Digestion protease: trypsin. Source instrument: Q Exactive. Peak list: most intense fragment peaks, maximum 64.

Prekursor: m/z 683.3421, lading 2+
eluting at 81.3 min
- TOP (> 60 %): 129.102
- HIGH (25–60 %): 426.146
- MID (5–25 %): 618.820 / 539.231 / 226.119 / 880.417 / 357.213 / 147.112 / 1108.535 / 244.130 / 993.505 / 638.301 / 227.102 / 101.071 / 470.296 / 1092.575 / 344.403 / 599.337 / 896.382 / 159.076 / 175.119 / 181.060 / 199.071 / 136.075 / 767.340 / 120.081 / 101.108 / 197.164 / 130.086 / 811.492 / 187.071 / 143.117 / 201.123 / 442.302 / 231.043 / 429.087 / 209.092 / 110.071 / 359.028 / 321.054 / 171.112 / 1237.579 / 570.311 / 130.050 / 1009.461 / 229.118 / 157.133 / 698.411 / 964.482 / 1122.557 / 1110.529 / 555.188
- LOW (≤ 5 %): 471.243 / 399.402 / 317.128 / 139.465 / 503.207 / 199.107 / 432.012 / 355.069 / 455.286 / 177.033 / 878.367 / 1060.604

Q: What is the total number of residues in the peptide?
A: Its length is 9 residues.

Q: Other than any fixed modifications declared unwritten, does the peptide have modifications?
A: Yes, the peptide carries glutathionylation on C8.

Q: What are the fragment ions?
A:
a1	101.108
y1-H2O	129.102
y1-NH3	130.086
y1	147.112
b2-H2O	226.119
b2-NH3	227.102
b2	244.130
b3	357.213
a4	442.302
ILEV internal	455.286
b4	470.296
DILE internal	471.243
y2	555.188
b5	599.337
b6	698.411
y4	767.340
b7	811.492
y5-H2O	878.367
y5	896.382
y6	1009.461
y7	1122.557
y8	1237.579

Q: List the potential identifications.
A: KDILEVIC[Glutathione]K
Confidence: 90%
Lower-ranked matches: -

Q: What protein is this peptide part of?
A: Cell division topological specificity factor (minE, P0A736, Escherichia coli), residues 44 to 52.

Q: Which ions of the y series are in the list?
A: y1, y2, y4, y5, y6, y7 and y8.